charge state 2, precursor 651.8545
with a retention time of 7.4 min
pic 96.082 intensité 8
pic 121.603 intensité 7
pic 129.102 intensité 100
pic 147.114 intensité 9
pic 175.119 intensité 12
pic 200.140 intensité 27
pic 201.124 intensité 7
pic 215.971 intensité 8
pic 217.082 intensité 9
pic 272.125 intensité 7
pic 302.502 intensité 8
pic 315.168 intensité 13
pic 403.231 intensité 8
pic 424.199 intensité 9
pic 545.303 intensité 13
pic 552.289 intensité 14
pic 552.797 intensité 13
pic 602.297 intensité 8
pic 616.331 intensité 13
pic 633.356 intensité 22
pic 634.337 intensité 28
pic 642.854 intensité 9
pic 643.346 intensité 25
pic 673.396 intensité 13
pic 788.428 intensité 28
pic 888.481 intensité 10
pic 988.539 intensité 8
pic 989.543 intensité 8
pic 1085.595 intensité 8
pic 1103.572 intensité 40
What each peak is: {"y1-H2O": 129.102, "y1": 147.114, "b2": 200.140, "y2-NH3": 201.124, "int. DT": 217.082, "b3": 315.168, "y4": 403.231, "y6": 545.303, "y11^2": 552.289, "y12^2": 616.331, "parent-H2O^2": 642.854, "parent-NH3^2": 643.346, "y7": 673.396, "y8": 788.428, "y10": 988.539, "y10 M+1": 989.543, "y11": 1103.572}
Plausible peptides:
1) AKDTVDKAAANAK | secure, 99%
Modifications: none
Calculated monoisotopic mass: 1301.6939 Da
Error: +0.4 ppm
Bonds covered: 8 of 12
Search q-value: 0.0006
Measured neutral mass: 1301.694 Da

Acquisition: Taxon: Nasonia vitripennis. The enzyme used for digestion was trypsin. What were the spectra measured on? Q Exactive HF.